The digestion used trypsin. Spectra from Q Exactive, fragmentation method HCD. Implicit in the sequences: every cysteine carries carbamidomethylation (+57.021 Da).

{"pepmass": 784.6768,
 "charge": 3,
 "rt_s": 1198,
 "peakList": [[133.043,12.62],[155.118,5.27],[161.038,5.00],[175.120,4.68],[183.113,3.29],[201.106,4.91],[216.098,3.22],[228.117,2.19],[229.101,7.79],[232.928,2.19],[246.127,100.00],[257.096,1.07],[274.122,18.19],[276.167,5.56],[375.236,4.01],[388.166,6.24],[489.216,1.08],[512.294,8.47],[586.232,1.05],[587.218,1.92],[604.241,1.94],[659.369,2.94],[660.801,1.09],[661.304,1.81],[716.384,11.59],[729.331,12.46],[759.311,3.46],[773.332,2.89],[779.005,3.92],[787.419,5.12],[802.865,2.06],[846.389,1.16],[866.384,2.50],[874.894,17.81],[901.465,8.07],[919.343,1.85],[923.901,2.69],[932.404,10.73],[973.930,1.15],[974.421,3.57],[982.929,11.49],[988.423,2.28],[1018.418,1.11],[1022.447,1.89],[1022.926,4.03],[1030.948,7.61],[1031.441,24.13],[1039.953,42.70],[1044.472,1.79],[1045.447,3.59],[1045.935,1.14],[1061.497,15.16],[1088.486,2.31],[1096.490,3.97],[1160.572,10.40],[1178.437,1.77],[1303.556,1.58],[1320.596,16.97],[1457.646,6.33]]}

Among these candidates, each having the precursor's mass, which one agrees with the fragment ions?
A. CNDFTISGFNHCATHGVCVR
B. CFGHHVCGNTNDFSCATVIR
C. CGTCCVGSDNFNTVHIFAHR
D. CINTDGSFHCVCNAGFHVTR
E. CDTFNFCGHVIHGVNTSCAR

D. Counting the matched b and y ions gives 4 for A, 2 for B, 2 for C, 25 for D and 4 for E.

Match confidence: almost certain
Marked peaks: y1+ (175.120) | y2+ (276.167) | y3+ (375.236) | y4+ (512.294) | y5+ (659.369) | y6+ (716.384) | y7+ (787.419) | y8+ (901.465) | y9+ (1061.497) | y10+ (1160.572) | y11+ (1320.596) | y11++ (660.801) | y12+ (1457.646) | y12++ (729.331) | y13++ (802.865) | y14++ (846.389) | y15++ (874.894) | y16++ (932.404) | y17++ (982.929) | y18++ (1039.953) | y19++ (1096.490) | b2+ (274.122) | b3+ (388.166) | b4+ (489.216) | b5+ (604.241) | y9-NH3+ (1044.472) | y15-NH3++ (866.384) | y16-NH3++ (923.901) | y17-H2O++ (973.930) | y17-NH3++ (974.421) | y18-H2O++ (1030.948) | y18-NH3++ (1031.441) | b5-H2O+ (586.232) | b5-NH3+ (587.218) | a1+ (133.043) | a2+ (246.127) | parent-NH3+++ (779.005) | internal NT (216.098)